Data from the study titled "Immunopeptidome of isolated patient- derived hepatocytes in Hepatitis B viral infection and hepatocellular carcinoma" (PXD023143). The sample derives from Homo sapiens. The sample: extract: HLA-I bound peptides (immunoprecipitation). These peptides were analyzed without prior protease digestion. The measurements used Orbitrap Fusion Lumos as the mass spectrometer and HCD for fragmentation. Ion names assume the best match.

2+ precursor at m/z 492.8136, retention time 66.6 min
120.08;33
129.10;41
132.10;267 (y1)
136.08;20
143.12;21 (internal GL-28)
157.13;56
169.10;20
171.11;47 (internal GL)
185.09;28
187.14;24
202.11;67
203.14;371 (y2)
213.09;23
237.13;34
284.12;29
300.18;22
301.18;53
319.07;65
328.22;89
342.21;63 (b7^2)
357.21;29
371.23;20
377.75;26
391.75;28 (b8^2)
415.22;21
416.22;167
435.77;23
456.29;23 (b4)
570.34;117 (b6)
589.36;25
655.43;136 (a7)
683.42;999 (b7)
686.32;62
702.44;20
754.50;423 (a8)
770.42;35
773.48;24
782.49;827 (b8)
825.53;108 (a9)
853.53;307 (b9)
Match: TRVVGGLVAL
Assignment confidence: 0.99
Formula: C44H81N13O12
Calculated monoisotopic mass: 983.6128 Da
Matched intensity: 78%
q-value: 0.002
Source protein: Coagulation factor XII (F12, P00748)
Position in protein: 371-380
Protein's organism: Homo sapiens